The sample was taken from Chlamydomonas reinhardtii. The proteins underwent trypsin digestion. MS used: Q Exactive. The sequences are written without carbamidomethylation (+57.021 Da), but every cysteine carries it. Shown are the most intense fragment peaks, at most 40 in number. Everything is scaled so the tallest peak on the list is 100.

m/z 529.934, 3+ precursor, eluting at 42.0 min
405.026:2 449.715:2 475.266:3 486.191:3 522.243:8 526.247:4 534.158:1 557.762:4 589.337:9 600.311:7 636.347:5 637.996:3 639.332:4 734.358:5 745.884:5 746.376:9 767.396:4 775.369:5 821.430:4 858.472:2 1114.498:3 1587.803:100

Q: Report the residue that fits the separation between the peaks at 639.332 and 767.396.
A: Peak-to-peak difference 128.064; matches glutamine (Q), residue mass 128.059.

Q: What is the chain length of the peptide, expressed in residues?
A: A total of 14 residues.

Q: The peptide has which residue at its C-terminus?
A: Residue: arginine (R).

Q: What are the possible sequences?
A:
1. PGYAHLQMTDVISR | very strong, 99%

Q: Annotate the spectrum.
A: 449.715 b8++ | 526.247 b5 | 557.762 b10++ | 589.337 y5 | 600.311 y10++ | 639.332 b6 | 745.884 y13++ | 767.396 b7 | 821.430 y7 | 1114.498 b10 | 1587.803 precursor